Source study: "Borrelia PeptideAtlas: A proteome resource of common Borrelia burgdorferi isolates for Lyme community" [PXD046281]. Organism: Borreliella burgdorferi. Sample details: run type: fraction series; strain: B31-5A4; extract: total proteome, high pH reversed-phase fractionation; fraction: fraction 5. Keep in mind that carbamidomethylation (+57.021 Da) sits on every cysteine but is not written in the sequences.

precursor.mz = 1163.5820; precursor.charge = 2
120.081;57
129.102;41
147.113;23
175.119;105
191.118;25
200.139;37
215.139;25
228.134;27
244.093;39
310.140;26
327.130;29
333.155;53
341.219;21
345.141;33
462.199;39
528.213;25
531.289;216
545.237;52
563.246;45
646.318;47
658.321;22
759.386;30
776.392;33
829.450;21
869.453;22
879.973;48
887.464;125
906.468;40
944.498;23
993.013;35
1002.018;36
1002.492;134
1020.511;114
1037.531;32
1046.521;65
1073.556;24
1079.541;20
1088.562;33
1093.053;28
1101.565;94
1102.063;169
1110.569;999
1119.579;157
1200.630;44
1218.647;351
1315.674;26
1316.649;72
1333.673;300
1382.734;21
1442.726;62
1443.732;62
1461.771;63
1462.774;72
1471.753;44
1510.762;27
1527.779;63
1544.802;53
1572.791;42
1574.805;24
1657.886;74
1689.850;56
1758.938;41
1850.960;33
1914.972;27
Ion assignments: y1 +R = 175.119, y4 +NLE = 531.289, y5 +D = 646.318, y7 +FL = 906.468, y8 +N = 1020.511, y9 +V = 1119.579, y10 +V = 1218.647, y11 +D = 1333.673, b3 +FAN = 333.155, b4 +E = 462.199, b5 +T = 563.246, y8-H2O = 1002.492, y9-H2O = 1101.565, y10-H2O = 1200.630, y11-H2O = 1315.674, y11-NH3 = 1316.649, b5-H2O = 545.237, b6-H2O = 658.321, a2 = 191.118, int(NL-CO) = 200.139, int(TI) = 215.139, int(NL) = 228.134, int(NE) = 244.093, int(NET-H2O) = 327.130, int(NET) = 345.141, immonium F = 120.081
Call: FANETIM(+15.99)K(+42.01)DVVNFLDNLER [low, 55%]; alternatively (+42.01)-FANETIM(+15.99)KDVVNFLDNLER [very low, 35%]
Precursor neutral mass: 2325.149 Da